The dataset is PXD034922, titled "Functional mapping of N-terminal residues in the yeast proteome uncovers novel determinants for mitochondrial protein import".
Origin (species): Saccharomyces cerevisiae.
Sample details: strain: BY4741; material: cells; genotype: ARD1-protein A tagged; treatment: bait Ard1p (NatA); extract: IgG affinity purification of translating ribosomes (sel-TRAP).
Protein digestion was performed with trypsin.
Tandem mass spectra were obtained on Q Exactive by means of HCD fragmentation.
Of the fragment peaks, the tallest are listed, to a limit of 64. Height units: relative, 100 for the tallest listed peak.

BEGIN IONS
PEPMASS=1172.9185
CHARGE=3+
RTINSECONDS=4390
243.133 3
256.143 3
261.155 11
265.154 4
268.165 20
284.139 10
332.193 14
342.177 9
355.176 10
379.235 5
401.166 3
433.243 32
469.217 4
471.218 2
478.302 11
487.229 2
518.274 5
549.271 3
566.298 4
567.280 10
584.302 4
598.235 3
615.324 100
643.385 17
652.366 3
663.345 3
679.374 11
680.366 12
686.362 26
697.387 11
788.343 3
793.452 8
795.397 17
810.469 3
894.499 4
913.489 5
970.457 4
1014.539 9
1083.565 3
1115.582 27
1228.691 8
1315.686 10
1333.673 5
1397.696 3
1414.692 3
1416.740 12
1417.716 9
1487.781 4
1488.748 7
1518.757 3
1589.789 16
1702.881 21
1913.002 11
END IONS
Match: ELLNNILTGDTETPSSENTATSITTNLAPWANK (prob. 0.99)
Molecular formula: C150H242N40O57
Calculated monoisotopic mass: 3515.7268 Da
Protein: SMY2 homolog 2 (SYH1, Q02875)
Labelled peaks:
ion	m/z
y2	261.155
y3	332.193
y4	518.274
y5	615.324
y6	686.362
y8	913.489
y9	1014.539
y10	1115.582
y12	1315.686
y13	1416.740
y14	1487.781
y16	1702.881
b2	243.133
b5	584.302
b6	697.387
b7	810.469
b10	1083.565
b13	1414.692
b5-H2O	566.298
b5-NH3	567.280
b6-H2O	679.374
b6-NH3	680.366
b7-NH3	793.452
b8-NH3	894.499
PW-CO internal	256.143
PW internal	284.139
LNN internal	342.177
APW internal	355.176
PSSE internal	401.166
PWAN internal	469.217